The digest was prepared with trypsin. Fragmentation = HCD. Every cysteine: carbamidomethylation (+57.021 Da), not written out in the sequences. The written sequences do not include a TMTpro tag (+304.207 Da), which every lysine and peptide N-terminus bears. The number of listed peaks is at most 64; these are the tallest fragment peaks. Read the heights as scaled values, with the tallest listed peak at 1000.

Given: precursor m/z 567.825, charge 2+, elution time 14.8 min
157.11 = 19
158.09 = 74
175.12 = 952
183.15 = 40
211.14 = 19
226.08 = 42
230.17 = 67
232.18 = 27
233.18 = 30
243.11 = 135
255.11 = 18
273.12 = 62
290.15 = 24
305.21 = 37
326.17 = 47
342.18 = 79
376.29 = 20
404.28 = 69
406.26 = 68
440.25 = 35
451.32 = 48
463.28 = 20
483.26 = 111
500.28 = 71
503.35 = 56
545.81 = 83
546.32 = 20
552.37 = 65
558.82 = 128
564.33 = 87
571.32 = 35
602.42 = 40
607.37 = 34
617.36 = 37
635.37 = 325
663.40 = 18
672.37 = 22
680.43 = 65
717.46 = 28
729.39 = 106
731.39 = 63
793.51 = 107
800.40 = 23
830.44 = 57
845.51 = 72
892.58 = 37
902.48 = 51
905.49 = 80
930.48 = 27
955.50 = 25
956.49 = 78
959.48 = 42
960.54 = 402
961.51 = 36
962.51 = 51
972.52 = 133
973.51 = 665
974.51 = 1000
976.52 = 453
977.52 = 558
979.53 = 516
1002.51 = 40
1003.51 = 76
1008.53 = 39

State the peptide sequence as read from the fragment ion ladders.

A neutral mass of 1133.635 Da follows from the precursor at m/z 567.825 with charge 2+.

Reading from the C-terminal end, the y series starts at water plus a proton (19.018):
y1 175.12: +156.10 = R
y2 290.15: +115.03 = D
y4 500.28: +210.13 = a gap consistent with L/I + P
y5 571.32: +71.04 = A
y6 672.37: +101.05 = T
y7 729.39: +57.02 = G
MH+ minus the last y ion: 405.25 = T with the terminal +304.21

The b ladder begins at 1.007 (a proton) and is read from the N-terminus:
b1 406.26: +405.25 = T with the terminal +304.21
b2 463.28: +57.02 = G
b3 564.33: +101.05 = T
b4 635.37: +71.04 = A
b6 845.51: +210.14 = a gap consistent with L/I + P
b7 960.54: +115.03 = D
Step from the last b ion to MH+ less water: 156.09 = R

These singly charged ions give only part of the sequence: TGTA[210.14 Da]DR.

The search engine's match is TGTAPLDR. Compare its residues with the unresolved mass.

The gap of 210.14 is PL, calculated 210.137.
Whole peptide: calculated 1133.637 Da, measured 1133.635.

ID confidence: 99%
Annotation: 157.11 y1-H2O, 158.09 y1-NH3, 175.12 y1, 273.12 y2-NH3, 290.15 y2, 305.21 cleaved tag, 326.17 int PLD, 406.26 b1, 463.28 b2, 483.26 y4-NH3, 500.28 y4, 546.32 b3-H2O, 558.82 p-H2O^2+, 564.33 b3, 571.32 y5, 607.37 a4, 617.36 b4-H2O, 635.37 b4, 672.37 y6, 729.39 y7, 845.51 b6, 960.54 b7